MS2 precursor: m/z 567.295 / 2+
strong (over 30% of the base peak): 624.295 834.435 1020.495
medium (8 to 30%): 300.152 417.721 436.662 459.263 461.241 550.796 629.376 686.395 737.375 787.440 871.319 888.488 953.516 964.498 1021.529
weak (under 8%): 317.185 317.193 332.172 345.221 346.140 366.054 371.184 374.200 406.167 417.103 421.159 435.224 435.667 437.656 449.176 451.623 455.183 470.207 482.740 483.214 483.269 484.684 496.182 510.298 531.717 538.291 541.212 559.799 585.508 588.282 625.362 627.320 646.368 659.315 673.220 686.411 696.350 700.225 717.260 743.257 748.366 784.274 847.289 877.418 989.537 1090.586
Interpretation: LGEPIYAADGK
Reliability: 99%
Modified residues: none
Molecular formula: C51H80N12O17
Calculated monoisotopic mass: 1132.5764 Da
Explained intensity: 43%
Backbone bonds with an ion: 5 of 10
Neutral mass: 1132.575 Da
Peptide ends: one end was not made by the enzyme
Stretches of unproven order: G2-E3, A7-K11
Peak annotations: 461.24 is y5, 624.30 is y6 +Y, 737.38 is y7 +I, 834.44 is y8 +P, 417.72 is y8(2+), 1020.50 is y10 +GE, 300.15 is b3 +LGE, 510.30 is b5 +PI

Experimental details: The sample was obtained from Caulobacter vibrioides NA1000. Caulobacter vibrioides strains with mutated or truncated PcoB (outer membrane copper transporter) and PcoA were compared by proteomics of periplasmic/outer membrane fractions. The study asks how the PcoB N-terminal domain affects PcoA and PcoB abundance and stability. Recorded for this sample: strain: NA1000; medium: PYE. Protein cleavage by trypsin. Measured on timsTOF Pro.